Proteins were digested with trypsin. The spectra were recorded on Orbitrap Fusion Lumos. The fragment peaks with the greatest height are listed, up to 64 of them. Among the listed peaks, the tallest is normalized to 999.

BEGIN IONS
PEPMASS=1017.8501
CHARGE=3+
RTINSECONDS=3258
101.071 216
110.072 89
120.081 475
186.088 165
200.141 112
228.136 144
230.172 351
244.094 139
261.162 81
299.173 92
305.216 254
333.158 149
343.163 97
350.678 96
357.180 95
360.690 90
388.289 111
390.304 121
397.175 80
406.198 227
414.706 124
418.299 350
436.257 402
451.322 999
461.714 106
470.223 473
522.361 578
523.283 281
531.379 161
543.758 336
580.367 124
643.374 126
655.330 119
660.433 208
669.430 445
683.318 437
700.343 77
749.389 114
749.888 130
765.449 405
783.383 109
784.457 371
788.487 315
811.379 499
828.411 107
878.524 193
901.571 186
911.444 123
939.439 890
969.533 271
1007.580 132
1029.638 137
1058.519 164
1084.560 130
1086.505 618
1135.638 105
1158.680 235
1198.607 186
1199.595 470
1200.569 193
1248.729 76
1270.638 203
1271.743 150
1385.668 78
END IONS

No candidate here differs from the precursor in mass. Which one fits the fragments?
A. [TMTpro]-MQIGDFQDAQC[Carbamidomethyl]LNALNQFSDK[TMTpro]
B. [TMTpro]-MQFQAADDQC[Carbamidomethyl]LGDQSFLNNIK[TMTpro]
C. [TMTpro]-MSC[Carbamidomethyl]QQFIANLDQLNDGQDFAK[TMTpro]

Choice C, [TMTpro]-MSC[Carbamidomethyl]QQFIANLDQLNDGQDFAK[TMTpro]. b and y ions with a match: 2 for A, 2 for B and 15 for C.

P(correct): 99%
Labelled peaks: imm. Q 101.071, imm. F 120.081, int(AN) 186.088, int(NL-CO) 200.141, int(NL) 228.136, int(DQ) 244.094, int(FI) 261.162, int(IAN) 299.173, cleaved tag 305.216, int(NLD) 343.163, int(LDQ) 357.180, b1 436.257, y1 451.322, y2 522.361, b2 523.283, a3 655.330, y3 669.430, b3 683.318, a4 783.383, y4 784.457, b4 811.379, a5 911.444, b5 939.439, y6 969.533, a6 1058.519, y7 1084.560, b6 1086.505, y8 1198.607, b7 1199.595, b8 1270.638
Looks chimeric with: [TMTpro]-LLEQLQEIGQEK[TMTpro], charge 2, m/z 1018.60; its peaks: y2 580.367, y4 765.449, b4 788.487, y5 878.524, b5 901.571, y6 1007.580, y7 1135.638, b7 1158.680